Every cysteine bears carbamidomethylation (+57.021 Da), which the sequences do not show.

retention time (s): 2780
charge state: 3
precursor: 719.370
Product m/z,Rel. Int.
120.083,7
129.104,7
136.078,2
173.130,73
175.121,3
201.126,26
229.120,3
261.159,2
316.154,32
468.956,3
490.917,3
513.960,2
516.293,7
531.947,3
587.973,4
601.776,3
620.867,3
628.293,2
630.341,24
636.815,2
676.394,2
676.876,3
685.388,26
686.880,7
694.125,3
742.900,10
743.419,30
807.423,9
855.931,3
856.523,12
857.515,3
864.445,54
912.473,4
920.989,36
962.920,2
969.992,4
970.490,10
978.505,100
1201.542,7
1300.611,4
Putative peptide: SLDLNEDEREVLINNINR
Confidence: high
Mods: none
Monoisotopic mass: 2155.0869 Da
Share of listed intensity explained: 85%
Backbone bonds with an ion: 13 of 17
Protein: Eukaryotic translation initiation factor 2 subunit 1 (EIF2S1, P05198)
Residues: 165-182
Residues the ladder does not order: S1-L2, R9-E10, N15-N17
Ions assigned: 173.13 a2 | 175.12 y1 | 201.13 b2 | 229.12 int LD | 316.15 b3 | 516.29 y4 | 620.87 y10^2 | 630.34 y5 | 676.88 y11-NH3^2 | 685.39 y11^2 | 742.90 y12^2 | 743.42 y6 | 807.42 y13^2 | 855.93 y14-NH3^2 | 864.45 y14^2 | 912.47 y15-NH3^2 | 920.99 y15^2 | 969.99 y16-NH3^2 | 978.51 y16^2 | 1201.54 b10 | 1300.61 b11

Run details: The sample was prepared from Homo sapiens. For these spectra the fragmentation method was HCD.